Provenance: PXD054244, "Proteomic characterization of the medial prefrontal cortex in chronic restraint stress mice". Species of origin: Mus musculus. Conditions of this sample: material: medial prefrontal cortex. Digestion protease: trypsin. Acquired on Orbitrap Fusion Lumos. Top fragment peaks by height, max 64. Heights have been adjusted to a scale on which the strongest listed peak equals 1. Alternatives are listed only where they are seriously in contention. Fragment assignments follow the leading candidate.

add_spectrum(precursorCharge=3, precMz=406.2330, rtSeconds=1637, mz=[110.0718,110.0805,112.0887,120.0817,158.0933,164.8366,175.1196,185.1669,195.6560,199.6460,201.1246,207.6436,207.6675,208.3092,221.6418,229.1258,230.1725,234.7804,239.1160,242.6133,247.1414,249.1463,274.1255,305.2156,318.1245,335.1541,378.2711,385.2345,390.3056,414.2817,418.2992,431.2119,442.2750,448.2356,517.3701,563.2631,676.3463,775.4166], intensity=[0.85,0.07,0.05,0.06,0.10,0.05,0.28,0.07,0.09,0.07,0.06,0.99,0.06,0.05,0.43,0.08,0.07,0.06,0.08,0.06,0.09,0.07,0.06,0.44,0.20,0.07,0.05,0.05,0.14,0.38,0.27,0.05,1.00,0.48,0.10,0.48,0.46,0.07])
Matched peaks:
  175.1196 y(1)
  335.1541 y(2)
  448.2356 y(3)
  563.2631 y(4)
  676.3463 y(5)
  775.4166 y(6)
  442.2750 b(1)
  221.6418 b(1)^2
  385.2345 b(4)^2
  158.0933 y(1)-17
  318.1245 y(2)-17
  431.2119 y(3)-17
  414.2817 a(1)
  274.1255 internal LC[+57.0215]
  110.0718 imm H
  112.0887 imm R-17
  305.2156 whole tag
First choice: [+304.2071]-HVLDLC[+57.0215]R - almost certain, 99%
PTMs: a TMTpro tag on the N-terminus and carbamidomethylation on C6 | Chemical formula: C46[13C]7H90N14[15N]2O14S | Calculated monoisotopic mass: 1215.6719 Da | Precursor error: +4.4 ppm | Matched intensity: 67% | Protein match: Exostosin-like 3 (Extl3, Q9WVL6) | Location: 78-84 | Taxon: Mus musculus | Observed mass: 1215.677 Da | Stretches of unproven order: none